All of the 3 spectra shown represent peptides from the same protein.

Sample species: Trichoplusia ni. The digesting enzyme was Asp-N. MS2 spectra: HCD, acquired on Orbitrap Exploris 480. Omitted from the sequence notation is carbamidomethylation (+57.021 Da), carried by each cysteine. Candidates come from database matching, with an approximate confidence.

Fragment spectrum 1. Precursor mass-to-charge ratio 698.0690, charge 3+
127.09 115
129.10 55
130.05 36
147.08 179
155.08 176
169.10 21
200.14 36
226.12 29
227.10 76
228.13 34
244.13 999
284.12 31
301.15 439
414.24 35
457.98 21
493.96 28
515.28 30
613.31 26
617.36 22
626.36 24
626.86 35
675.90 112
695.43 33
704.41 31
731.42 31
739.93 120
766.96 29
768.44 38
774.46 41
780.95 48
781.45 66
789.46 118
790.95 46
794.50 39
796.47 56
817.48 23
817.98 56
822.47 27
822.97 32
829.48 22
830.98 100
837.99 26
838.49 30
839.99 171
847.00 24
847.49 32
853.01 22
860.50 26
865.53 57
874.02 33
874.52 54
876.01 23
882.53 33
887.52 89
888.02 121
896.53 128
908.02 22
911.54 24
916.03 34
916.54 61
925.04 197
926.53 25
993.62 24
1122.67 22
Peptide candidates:
* APRKNKVAKEEVQVTLGPQ (99%)
What each peak is:
147.08: y1+
244.13: y2+
301.15: y3+
414.24: y4+
515.28: y5+
169.10: b2+
695.43: b6+
794.50: b7+
1122.67: b10+
626.36: b11++
675.90: b12++
739.93: b13++
789.46: b14++
839.99: b15++
896.53: b16++
925.04: b17++
130.05: y1-NH3+
226.12: y2-H2O+
227.10: y2-NH3+
284.12: y3-NH3+
617.36: b11-H2O++
731.42: b13-NH3++
780.95: b14-NH3++
830.98: b15-H2O++
887.52: b16-H2O++
888.02: b16-NH3++
916.03: b17-H2O++
127.09: GP-CO internal
155.08: GP internal
200.14: AK internal
228.13: VQ internal
626.86: b11++ isotope
781.45: b14-NH3++ isotope
916.54: b17-H2O++ isotope

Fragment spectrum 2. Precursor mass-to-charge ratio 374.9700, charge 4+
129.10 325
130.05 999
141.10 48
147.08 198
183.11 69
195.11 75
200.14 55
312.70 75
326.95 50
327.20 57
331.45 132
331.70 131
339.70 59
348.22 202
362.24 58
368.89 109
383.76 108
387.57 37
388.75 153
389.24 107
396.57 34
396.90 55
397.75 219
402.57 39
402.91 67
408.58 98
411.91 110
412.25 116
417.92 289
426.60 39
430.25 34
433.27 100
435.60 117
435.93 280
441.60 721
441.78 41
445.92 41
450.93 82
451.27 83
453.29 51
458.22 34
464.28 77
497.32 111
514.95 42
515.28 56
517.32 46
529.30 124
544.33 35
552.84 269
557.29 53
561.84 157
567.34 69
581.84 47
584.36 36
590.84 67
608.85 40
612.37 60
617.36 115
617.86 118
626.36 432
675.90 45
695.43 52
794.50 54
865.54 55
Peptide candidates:
* APRKNKVAKEEVQ (99%)
What each peak is:
147.08: y1+
453.29: b4+
567.34: b5+
695.43: b6+
348.22: b6++
794.50: b7+
397.75: b7++
865.54: b8+
433.27: b8++
497.32: b9++
561.84: b10++
626.36: b11++
675.90: b12++
450.93: b12+++
130.05: y1-NH3+
339.70: b6-NH3++
388.75: b7-H2O++
389.24: b7-NH3++
552.84: b10-H2O++
617.36: b11-H2O++
141.10: a2+
200.14: AK internal
458.22: AKEE internal
451.27: b12+++ isotope
617.86: b11-H2O++ isotope

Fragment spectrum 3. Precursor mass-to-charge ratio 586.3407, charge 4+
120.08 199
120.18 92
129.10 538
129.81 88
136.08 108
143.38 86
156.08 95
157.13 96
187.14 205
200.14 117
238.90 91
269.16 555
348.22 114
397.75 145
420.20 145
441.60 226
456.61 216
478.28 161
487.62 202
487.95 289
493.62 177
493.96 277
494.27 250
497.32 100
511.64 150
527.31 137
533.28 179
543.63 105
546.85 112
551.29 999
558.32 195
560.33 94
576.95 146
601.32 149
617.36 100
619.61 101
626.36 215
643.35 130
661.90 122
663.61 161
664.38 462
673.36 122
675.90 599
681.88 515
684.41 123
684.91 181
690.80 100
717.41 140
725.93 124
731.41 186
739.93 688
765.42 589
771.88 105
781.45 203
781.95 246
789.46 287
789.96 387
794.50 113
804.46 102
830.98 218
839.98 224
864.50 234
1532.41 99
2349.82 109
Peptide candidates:
* APRKNKVAKEEVQVTLGPQHL (99%)
What each peak is:
269.16: y2+
494.27: y4+
551.29: y5+
664.38: y6+
765.42: y7+
864.50: y8+
348.22: b6++
794.50: b7+
397.75: b7++
497.32: b9++
626.36: b11++
675.90: b12++
739.93: b13++
493.62: b13+++
789.46: b14++
839.98: b15++
560.33: b15+++
617.36: b11-H2O++
731.41: b13-NH3++
830.98: b15-H2O++
781.45: prec+++
200.14: AK internal
420.20: GPQH internal
493.96: b13+++ isotope
789.96: b14++ isotope

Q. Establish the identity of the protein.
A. 40S ribosomal protein S14 (LOC113500782, A0A7E5WBC0).

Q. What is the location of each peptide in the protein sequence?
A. APRKNKVAKEEVQ (2-14), APRKNKVAKEEVQVTLGPQ (2-20), APRKNKVAKEEVQVTLGPQHL (2-22).

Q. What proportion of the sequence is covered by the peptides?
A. 21 of 151 residues, which is 14%.